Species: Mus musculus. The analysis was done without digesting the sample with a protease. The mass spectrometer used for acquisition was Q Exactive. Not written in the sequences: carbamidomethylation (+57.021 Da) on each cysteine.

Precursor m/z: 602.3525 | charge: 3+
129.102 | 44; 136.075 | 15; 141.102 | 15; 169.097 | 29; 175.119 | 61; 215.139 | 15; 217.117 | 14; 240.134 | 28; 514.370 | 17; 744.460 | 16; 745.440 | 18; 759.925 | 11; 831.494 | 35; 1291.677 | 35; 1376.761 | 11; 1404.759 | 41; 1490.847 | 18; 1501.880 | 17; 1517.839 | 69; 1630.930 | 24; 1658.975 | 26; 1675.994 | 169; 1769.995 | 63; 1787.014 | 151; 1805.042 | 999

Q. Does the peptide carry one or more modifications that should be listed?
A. None to report.

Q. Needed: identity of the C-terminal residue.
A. Arginine, symbol R.

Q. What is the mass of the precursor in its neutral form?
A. The neutral mass is 1804.036 Da, from (m/z − 1.00728) × 3.

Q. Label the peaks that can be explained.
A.
y1 175.119
y4 514.370
y6 744.460
y7 831.494
y13 1675.994
b10 1291.677
b11 1404.759
b12 1517.839
b13 1630.930
y13-NH3 1658.975
a2 215.139
a11 1376.761
prec 1805.042
Imm-Y 136.075

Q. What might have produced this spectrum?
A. EIRRYQKSTELLIR, 99%

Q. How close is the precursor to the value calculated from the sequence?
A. A theoretical m/z of 602.3512 puts the error at +2.1 ppm.

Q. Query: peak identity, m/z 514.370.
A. Peak at m/z 514.370, assigned y4: the last 4 residues (LLIR), charge 1+.

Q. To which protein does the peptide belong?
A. Histone H3.3 (H3-3a, P84244), residues 51 to 64 (not unique: other genes encoding it, 8).